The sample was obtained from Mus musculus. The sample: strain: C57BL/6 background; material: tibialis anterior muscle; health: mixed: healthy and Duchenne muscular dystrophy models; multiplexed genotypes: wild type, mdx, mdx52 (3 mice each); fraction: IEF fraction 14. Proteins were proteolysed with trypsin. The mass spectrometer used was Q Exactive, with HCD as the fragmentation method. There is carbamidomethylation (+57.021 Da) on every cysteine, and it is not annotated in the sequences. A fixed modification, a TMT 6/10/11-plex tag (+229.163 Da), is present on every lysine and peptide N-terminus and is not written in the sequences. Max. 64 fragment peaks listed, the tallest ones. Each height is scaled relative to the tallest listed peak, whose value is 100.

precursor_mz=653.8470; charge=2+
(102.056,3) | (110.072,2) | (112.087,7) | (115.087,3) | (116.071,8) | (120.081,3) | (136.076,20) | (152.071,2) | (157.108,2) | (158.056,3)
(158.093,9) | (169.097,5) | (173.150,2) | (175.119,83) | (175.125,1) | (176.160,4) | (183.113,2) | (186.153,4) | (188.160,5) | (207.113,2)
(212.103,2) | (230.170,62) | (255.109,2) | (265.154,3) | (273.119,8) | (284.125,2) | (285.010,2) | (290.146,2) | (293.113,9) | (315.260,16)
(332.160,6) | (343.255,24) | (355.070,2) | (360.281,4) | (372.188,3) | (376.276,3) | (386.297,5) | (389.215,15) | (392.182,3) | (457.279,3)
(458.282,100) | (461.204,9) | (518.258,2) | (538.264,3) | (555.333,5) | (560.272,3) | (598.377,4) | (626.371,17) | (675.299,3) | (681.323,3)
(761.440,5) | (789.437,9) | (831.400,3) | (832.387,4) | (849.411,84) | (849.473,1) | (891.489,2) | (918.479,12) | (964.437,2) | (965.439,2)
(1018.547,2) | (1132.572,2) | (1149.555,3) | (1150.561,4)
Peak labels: {"immonium R-NH3": 112.09, "immonium Y": 136.08, "y(1)-H2O": 157.11, "y(1)-NH3": 158.09, "internal PA": 169.10, "y(1)": 175.12, "whole tag": 230.17, "y(2)-NH3": 273.12, "internal DPA": 284.13, "y(2)": 290.15, "internal YQ(deam)": 293.11, "a(1)": 315.26, "y(5)-H2O++": 332.16, "b(1)": 343.26, "y(3)-NH3": 372.19, "y(3)": 389.22, "internal YQ(deam)V": 392.18, "b(2)": 458.28, "internal PAYQ(deam)": 461.20, "y(4)": 518.26, "b(3)": 555.33, "internal PAYQ(deam)V": 560.27, "a(4)": 598.38, "b(4)": 626.37, "internal PAYQ(deam)VD": 675.30, "y(5)": 681.32, "a(5)": 761.44, "b(5)": 789.44, "y(7)-H2O": 831.40, "y(7)-NH3": 832.39, "y(7)": 849.41, "b(6)": 918.48, "y(8)": 964.44, "y(8) iso1": 965.44, "b(8)": 1132.57}
What it could be: {"LDPAYQ(deam)VDR": "99%"}
Mods: deamidation on Q6
Error: +2.0 ppm
Matched intensity: 87%
Cleavages seen: 8 of 8
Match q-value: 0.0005
Source protein: Myosin-binding protein C, fast-type (Mybpc2, Q5XKE0)
Location: 257-265
Precursor neutral mass: 1305.679 Da
Residues whose order the peaks leave open: none